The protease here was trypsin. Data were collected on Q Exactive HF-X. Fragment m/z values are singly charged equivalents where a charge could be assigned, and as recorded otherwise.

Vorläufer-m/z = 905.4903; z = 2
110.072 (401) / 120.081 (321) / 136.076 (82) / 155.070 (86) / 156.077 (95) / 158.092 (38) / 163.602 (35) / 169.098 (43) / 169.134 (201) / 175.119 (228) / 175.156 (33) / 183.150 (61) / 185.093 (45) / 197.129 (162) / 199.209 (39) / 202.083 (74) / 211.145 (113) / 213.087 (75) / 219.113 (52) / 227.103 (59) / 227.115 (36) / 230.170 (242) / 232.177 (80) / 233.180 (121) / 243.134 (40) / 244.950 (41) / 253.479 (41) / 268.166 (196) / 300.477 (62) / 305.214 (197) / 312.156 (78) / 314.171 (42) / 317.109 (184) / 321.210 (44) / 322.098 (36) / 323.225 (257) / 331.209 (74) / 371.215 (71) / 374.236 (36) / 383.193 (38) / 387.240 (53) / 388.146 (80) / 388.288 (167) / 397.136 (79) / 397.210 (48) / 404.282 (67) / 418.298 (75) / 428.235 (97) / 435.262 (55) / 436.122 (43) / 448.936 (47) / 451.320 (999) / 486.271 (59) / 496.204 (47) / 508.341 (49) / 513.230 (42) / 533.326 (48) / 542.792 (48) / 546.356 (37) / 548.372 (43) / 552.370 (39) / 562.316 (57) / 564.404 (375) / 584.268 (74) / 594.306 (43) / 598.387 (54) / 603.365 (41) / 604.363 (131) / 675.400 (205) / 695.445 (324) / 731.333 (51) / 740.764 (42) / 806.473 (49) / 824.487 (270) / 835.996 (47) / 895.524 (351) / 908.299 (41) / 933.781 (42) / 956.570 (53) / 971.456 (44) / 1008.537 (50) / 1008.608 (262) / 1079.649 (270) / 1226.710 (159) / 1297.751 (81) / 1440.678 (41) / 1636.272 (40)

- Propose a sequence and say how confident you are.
  SNDPVAFALAEMLK(tmtpro)
Est. probability: 0.99
Competing matches: none close

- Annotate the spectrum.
  451.320	y1 +K(tmtpro)
564.404	y2 +L
695.445	y3 +M
824.487	y4 +E
895.524	y5 +A
1008.608	y6 +L
1079.649	y7 +A
1226.710	y8 +F
1297.751	y9 +A
202.083	b2 +SN
317.109	b3 +D
513.230	b5 +PV
584.268	b6 +A
731.333	b7 +F
806.473	y4-H2O
397.136	b4-NH3
496.204	b5-NH3
169.134	int PV-CO
185.093	int DP-CO
197.129	int PV
213.087	int DP
219.113	int AF
268.166	int PVA
312.156	int DPV
314.171	int LAE
383.193	int DPVA
486.271	int PVAFA
120.081	imm F
305.214	whole tag

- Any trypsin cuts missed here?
  No, none.

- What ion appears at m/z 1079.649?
  m/z 1079.649 is assigned as y7, that is, the last 7 residues (ALAEMLK), charge 1+.

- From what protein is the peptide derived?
  Tropomodulin-1 isoform X2 (TMOD1, A0A9F5JAH7), residues 235 to 248.